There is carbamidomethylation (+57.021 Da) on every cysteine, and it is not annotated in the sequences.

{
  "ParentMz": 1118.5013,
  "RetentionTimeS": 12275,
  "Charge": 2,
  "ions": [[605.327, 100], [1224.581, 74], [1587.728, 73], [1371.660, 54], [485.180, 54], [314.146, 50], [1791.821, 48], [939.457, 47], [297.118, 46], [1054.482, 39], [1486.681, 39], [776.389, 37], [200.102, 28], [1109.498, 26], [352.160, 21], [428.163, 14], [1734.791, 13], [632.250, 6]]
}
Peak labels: {"605.327": "y5", "776.389": "y7 +GN", "939.457": "y8 +Y", "1054.482": "y9 +D", "1224.581": "y11 +GL", "1371.660": "y12 +F", "1486.681": "y13 +D", "1587.728": "y14 +T", "1734.791": "y15 +F", "1791.821": "y16 +G", "200.102": "b2 +QA", "314.146": "b3 +N", "297.118": "b3-NH3", "428.163": "b4-NH3", "485.180": "b5-NH3", "632.250": "b6-NH3", "1109.498": "precursor-H2O 2+"}
Proposed peptide: QANMGFTDFGLDYGNPDFVK
Estimated confidence: 99%
Lower-ranked matches: -
Monoisotopic mass: 2234.9943 Da
Mass error: -2.8 ppm
Bond coverage: 12 of 19
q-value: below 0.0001
Source protein: Acetolactate synthase (PP_1157, Q877U6)
Taxon: Pseudomonas putida
Observed mass: 2234.988 Da

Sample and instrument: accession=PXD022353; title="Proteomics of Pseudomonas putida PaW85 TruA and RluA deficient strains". The sample material stems from Pseudomonas putida KT2440. Sample conditions: strain: PaW85 (KT2440 isogenic); material: whole cells; genotype: wild type; medium: M9 glucose + casamino acids; time: mid-log phase. For digestion, trypsin was used. The instrument in this experiment was LTQ Orbitrap XL.